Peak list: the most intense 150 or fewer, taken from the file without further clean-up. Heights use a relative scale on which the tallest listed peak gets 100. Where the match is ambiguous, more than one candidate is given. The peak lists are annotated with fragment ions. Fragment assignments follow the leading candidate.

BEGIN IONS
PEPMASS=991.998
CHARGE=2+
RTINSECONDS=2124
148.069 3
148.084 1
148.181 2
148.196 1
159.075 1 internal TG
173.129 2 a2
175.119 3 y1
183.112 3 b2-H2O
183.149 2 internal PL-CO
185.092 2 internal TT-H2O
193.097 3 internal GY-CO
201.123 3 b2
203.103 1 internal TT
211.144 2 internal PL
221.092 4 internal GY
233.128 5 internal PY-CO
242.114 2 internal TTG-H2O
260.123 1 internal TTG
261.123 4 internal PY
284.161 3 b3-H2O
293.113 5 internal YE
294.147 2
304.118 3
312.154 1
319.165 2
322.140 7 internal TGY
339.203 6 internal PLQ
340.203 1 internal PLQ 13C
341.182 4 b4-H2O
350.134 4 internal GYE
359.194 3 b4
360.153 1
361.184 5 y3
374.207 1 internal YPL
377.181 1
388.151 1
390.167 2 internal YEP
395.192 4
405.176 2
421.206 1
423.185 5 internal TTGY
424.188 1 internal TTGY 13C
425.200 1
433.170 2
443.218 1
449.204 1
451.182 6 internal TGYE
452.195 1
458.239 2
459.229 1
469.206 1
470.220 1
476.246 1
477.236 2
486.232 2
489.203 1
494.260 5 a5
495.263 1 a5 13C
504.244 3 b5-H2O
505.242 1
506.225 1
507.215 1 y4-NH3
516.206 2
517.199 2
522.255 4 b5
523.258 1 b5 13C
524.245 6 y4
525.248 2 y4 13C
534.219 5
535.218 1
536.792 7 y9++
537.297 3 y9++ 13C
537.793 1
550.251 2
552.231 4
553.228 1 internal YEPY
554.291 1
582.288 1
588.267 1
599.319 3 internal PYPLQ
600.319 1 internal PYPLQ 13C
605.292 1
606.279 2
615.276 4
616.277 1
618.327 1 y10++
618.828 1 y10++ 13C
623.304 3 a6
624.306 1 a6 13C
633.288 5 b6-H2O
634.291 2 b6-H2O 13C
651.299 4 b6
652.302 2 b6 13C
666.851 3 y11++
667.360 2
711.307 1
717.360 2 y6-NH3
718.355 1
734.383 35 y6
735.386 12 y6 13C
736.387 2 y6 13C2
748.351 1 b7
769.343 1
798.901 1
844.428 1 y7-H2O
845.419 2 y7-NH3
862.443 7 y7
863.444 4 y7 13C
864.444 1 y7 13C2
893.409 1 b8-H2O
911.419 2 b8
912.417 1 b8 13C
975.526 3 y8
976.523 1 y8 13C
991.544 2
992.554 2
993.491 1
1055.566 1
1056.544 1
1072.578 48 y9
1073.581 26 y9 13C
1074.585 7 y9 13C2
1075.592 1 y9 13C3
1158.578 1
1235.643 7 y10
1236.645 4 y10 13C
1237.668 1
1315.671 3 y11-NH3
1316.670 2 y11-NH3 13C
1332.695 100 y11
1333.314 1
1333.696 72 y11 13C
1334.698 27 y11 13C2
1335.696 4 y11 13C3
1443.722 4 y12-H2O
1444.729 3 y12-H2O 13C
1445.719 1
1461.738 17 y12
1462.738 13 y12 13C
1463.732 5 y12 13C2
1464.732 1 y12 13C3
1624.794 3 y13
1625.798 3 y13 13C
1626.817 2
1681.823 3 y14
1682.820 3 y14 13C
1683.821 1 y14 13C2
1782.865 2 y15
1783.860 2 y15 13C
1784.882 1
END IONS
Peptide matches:
#1 VTTGYEPYPLQPIYGER, 0.99
Modifications: none | Elemental formula: C92H135N21O28 | Calculated monoisotopic mass: 1981.9785 Da | Bond coverage: 13 of 16 | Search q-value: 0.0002 | Precursor neutral mass: 1981.981 Da | Stretches of unproven order: V1-T2, P12-I13, G15-E16

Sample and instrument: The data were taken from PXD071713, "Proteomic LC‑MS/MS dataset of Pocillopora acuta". Sample origin: Pocillopora acuta. Proteolytic enzyme: trypsin. Acquired on Q Exactive HF with HCD.